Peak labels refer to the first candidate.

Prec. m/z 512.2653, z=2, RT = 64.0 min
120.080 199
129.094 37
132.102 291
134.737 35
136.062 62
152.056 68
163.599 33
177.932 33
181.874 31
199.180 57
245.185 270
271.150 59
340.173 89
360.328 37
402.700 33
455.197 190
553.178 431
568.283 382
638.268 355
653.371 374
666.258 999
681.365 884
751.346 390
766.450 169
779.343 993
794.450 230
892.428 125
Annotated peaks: y1 +L 132.102, y2 +L 245.185, b2 +RN 271.150, b4 +S[Phospho]D 553.178, b5 +L 666.258, b6 +L 779.343, b7 +L 892.428, b3-H3PO4 340.173, b4-H3PO4 455.197, b5-H3PO4 568.283, b6-H3PO4 681.365, b7-H3PO4 794.450, a5 638.268, a6 751.346
Interpretation: RNS[Phospho]DLLLL
Match probability: 0.99
Theoretical neutral mass: 1022.5162 Da
Mass error: -0.1 ppm
Share of listed intensity explained: 83%
Protein: Protein GOLM2 (GOLM2, Q6P4E1)
Species: Homo sapiens
Specificity: one end was not made by the enzyme
Order taken from the database: R1-N2, S3-D4

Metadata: The origin of the sample is Homo sapiens. The sample: material: cancer cell line. Proteolysis: trypsin. Instrument | Q Exactive Plus.